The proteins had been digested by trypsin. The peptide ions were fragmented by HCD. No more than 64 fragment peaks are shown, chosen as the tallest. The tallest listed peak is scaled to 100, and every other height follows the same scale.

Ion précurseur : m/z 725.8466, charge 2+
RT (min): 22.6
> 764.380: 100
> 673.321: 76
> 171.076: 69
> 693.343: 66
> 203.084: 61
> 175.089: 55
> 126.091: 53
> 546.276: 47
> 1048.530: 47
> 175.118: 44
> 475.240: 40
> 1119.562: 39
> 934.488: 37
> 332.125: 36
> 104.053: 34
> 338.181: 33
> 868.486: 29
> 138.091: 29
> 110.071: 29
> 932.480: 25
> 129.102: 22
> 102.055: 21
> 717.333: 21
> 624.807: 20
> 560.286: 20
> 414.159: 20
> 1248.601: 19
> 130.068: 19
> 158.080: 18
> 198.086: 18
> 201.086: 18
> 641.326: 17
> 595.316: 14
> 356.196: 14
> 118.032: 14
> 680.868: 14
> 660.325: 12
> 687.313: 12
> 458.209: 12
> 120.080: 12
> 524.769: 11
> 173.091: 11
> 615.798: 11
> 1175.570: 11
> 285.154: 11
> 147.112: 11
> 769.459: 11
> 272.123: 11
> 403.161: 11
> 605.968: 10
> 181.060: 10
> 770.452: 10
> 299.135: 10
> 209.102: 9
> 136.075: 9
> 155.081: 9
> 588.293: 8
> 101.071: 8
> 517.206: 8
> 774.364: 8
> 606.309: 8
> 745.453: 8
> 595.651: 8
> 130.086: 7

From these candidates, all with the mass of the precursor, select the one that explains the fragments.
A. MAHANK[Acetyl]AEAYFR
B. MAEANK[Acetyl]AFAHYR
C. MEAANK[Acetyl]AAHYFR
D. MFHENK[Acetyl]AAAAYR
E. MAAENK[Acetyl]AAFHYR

The answer is B.

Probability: 0.90
Fragment matches:
| m/z | ion |
|---|---|
| 764.38 | y6 |
| 693.34 | y5 |
| 203.08 | b2 |
| 175.09 | a2 |
| 126.09 | K(ac)-NH3 immonium |
| 546.28 | y4 |
| 1048.53 | y8 |
| 175.12 | y1 |
| 475.24 | y3 |
| 1119.56 | y9 |
| 934.49 | y7 |
| 332.13 | b3 |
| 104.05 | M immonium |
| 338.18 | y2 |
| 110.07 | H immonium |
| 102.06 | E immonium |
| 717.33 | precursor-NH3++ |
| 624.81 | y10++ |
| 560.29 | y9++ |
| 1248.60 | y10 |
| 201.09 | internal-AE |
| 660.33 | y11++ |
| 687.31 | b6 |
| 458.21 | y3-NH3 |
| 120.08 | F immonium |
| 524.77 | y8++ |
| 173.09 | internal-AE-CO |
| 615.80 | y10-H2O++ |
| 285.15 | internal-NK[Acetyl] |
| 272.12 | internal-AEA |
| 403.16 | b4 |
| 209.10 | internal-AH |
| 136.08 | Y immonium |
| 517.21 | b5 |